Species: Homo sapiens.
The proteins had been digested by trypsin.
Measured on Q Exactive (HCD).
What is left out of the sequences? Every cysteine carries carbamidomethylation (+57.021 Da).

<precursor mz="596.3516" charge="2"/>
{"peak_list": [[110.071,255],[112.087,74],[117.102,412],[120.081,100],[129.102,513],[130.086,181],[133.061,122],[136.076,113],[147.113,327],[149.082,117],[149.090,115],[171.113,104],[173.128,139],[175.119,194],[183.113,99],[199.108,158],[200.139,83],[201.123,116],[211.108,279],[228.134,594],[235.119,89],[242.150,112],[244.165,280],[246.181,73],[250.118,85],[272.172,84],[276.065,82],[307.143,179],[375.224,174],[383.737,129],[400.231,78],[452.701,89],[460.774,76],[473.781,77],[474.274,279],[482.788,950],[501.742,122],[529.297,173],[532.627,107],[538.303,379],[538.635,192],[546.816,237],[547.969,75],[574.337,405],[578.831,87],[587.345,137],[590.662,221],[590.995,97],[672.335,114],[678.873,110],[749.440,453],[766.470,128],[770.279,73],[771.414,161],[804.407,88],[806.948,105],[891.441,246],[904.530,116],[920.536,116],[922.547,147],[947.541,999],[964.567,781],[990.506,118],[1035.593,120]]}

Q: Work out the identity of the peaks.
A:
| m/z | ion |
|---|---|
| 175.119 | y1 +R |
| 272.172 | y2 +P |
| 400.231 | y3 +Q |
| 766.470 | y6 +PLR |
| 383.737 | y6^2 |
| 964.567 | y8 +PT |
| 482.788 | y8^2 |
| 546.816 | y9^2 +Q |
| 228.134 | b2 +VQ |
| 920.536 | b8 |
| 460.774 | b8^2 |
| 749.440 | y6-NH3 |
| 375.224 | y6-NH3^2 |
| 947.541 | y8-NH3 |
| 473.781 | y8-H2O^2 |
| 474.274 | y8-NH3^2 |
| 538.303 | y9-NH3^2 |
| 211.108 | b2-NH3 |
| 200.139 | a2 |
| 587.345 | parent-H2O^2 |
| 171.113 | PT-CO internal |
| 199.108 | PT internal |
| 112.087 | imm R-NH3 |

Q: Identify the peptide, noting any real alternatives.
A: VQPTPLRQPR (almost certain)

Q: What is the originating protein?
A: Protein adenylyltransferase SelO, mitochondrial (SELENOO, Q9BVL4), residues 85 to 94.

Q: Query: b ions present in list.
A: b2 and b8.